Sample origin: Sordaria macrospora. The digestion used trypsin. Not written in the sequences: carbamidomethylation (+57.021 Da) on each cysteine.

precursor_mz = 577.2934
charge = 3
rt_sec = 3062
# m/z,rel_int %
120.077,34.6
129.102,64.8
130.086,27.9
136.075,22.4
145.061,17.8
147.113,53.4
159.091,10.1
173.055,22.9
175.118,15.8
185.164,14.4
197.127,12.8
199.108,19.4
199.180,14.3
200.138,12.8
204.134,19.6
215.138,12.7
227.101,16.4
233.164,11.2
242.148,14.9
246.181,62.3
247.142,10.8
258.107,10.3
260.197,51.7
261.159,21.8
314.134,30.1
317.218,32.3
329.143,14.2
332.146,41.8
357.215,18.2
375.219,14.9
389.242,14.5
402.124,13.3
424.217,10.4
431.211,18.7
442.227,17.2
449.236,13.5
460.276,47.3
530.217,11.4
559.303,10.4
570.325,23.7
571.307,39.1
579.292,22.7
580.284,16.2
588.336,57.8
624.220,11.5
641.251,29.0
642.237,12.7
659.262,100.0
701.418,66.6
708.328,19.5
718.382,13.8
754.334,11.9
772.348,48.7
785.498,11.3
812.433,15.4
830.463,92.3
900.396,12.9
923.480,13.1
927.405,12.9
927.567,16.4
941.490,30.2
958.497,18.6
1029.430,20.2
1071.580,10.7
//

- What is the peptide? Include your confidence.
  DGDNKEIQELQAELK
How sure: confident, 99%

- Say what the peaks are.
  129.102 [y_1-H2O], 130.086 [y_1-NH3], 145.061 [a_2], 147.113 [y_1], 173.055 [b_2], 242.148 [IQ internal], 258.107 [QE internal], 260.197 [y_2], 329.143 [QAE internal], 389.242 [y_3], 402.124 [b_4], 442.227 [ELQA internal], 460.276 [y_4], 530.217 [b_5], 570.325 [y_5-H2O], 571.307 [y_5-NH3], 588.336 [y_5], 641.251 [b_6-H2O], 642.237 [b_6-NH3], 659.262 [b_6], 701.418 [y_6], 754.334 [b_7-H2O], 772.348 [b_7], 830.463 [y_7], 900.396 [b_8], 941.490 [y_8-NH3]

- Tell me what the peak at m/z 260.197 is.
  Ion: y_2. m/z: 260.197. Corresponds to the last 2 residues (LK), charge 1+.

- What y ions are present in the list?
  y1, y2, y3, y4, y5, y6 and y7.

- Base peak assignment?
  The ion b_6 gives the peak at m/z 659.262; it corresponds to the first 6 residues (DGDNKE), charge 1+.